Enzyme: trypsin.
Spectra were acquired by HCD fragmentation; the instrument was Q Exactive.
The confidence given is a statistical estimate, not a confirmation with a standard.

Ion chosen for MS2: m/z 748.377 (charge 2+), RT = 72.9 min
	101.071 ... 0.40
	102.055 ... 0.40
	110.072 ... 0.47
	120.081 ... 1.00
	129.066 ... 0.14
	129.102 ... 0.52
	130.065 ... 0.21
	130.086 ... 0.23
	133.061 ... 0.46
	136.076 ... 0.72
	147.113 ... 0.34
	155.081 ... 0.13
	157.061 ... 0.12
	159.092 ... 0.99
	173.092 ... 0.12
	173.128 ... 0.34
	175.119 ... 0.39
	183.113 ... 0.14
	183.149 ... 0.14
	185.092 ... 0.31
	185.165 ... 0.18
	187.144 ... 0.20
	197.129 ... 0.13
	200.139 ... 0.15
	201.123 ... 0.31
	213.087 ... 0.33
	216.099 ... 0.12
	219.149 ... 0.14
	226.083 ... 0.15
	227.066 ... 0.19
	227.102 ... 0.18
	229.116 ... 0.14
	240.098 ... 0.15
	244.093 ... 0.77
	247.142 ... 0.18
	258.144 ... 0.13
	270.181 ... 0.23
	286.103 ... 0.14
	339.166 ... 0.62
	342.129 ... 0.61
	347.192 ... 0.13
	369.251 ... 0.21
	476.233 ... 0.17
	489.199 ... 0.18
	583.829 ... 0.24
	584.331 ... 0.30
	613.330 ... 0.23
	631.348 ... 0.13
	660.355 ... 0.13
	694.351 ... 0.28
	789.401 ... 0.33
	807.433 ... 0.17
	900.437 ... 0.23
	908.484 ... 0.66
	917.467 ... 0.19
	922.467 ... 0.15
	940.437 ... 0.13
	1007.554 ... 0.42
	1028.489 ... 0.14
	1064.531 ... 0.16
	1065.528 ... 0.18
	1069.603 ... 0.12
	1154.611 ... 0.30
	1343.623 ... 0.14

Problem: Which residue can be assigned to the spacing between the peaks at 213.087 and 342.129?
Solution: The separation is 129.042, consistent with glutamate (E) at residue mass 129.043.

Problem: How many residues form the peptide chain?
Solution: Number of residues: 12.

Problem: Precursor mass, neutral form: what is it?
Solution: Neutral mass = 2 × (m/z − 1.00728) = 1494.739 Da.

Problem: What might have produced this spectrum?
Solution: DPEFVTLYEVQR 99%

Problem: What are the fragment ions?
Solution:
175.119	y1
694.351	y5
807.433	y6
908.484	y7
1007.554	y8
1154.611	y9
213.087	b2
342.129	b3
489.199	b4
185.092	a2
101.071	imm(Q)
102.055	imm(E)
120.081	imm(F)
136.076	imm(Y)

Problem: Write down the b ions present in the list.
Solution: b2, b3 and b4.

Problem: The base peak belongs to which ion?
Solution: m/z 120.081 is due to imm(F), that is, the immonium ion of phenylalanine.

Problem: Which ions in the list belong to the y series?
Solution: y1, y5, y6, y7, y8 and y9.